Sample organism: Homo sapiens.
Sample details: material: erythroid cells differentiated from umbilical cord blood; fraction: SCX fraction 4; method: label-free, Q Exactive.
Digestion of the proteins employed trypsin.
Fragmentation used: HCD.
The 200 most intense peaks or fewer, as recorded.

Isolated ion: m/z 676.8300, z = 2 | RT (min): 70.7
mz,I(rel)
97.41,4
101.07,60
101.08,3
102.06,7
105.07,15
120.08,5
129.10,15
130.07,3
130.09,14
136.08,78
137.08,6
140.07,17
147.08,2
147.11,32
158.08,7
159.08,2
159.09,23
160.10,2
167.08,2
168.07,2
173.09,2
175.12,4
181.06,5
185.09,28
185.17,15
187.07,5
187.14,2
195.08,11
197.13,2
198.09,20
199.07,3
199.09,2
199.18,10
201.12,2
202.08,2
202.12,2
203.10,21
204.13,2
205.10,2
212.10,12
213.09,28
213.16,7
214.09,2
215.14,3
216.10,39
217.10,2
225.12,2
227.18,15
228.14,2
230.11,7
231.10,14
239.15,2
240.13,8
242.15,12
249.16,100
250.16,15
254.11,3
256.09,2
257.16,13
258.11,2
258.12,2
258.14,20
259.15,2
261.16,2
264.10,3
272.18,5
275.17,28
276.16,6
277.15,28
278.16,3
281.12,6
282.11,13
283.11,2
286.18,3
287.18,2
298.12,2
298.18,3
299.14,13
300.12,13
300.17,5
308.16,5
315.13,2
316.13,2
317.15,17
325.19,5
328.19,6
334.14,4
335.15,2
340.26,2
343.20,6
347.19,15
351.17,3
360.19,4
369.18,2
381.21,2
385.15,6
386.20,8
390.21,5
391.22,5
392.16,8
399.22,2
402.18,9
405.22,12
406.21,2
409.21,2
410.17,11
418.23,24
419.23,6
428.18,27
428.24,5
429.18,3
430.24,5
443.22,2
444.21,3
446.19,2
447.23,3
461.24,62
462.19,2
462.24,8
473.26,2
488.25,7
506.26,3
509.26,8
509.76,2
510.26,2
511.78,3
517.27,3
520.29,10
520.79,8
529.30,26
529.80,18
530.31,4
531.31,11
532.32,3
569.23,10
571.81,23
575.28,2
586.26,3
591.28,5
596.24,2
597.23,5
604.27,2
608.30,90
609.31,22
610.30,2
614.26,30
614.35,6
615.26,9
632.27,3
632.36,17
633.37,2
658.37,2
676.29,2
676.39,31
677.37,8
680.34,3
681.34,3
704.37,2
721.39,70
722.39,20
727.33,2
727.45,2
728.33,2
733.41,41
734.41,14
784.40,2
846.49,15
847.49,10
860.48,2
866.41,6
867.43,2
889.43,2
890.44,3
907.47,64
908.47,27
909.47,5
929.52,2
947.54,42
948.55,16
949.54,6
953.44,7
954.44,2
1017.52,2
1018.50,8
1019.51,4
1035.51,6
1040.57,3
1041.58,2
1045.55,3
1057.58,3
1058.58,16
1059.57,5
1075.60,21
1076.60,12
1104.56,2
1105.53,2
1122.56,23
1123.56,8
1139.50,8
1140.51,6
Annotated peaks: 147.11: y1+; 275.17: y2+; 461.24: y4+; 608.30: y5+; 721.39: y6+; 907.47: y7+; 1122.56: y9+; 231.10: b2+; 446.19: b4+; 632.27: b5+; 129.10: y1-H2O+; 130.09: y1-NH3+; 257.16: y2-H2O+; 258.14: y2-NH3+; 386.20: y3-H2O+; 443.22: y4-H2O+; 444.21: y4-NH3+; 591.28: y5-NH3+; 704.37: y6-NH3+; 890.44: y7-NH3+; 1017.52: y8-H2O+; 1018.50: y8-NH3+; 509.26: y8-H2O++; 1104.56: y9-H2O+; 1105.53: y9-NH3+; 213.09: b2-H2O+; 300.12: b3-H2O+; 428.18: b4-H2O+; 614.26: b5-H2O+; 102.06: a1+; 203.10: a2+; 604.27: a5+; 299.14: TSQ-H2O internal; 316.13: FGE-H2O internal; 317.15: TSQ internal; 334.14: FGE internal; 402.18: SQW internal; 101.07: Imm-Q; 120.08: Imm-F; 159.09: Imm-W; 160.10: Imm-W isotope; 214.09: b2-H2O+ isotope; 259.15: y2-NH3+ isotope; 429.18: b4-H2O+ isotope; 462.24: y4+ isotope; 509.76: y8-H2O++ isotope; 609.31: y5+ isotope; 615.26: b5-H2O+ isotope; 722.39: y6+ isotope; 908.47: y7+ isotope; 909.47: y7+ 2nd isotope; 1019.51: y8-NH3+ isotope; 1123.56: y9+ isotope
Call: ETSQWLFGEQK
Posterior probability: 0.99
Modifications: none | Calculated monoisotopic mass: 1351.6408 Da | Cleavages seen: 7 of 10 | Protein match: Hemogen (HEMGN, Q9BXL5) | Protein positions: 51-61 | Protein's organism: Homo sapiens | Residues whose order the peaks leave open: E1-T2, S3-Q4, G8-E9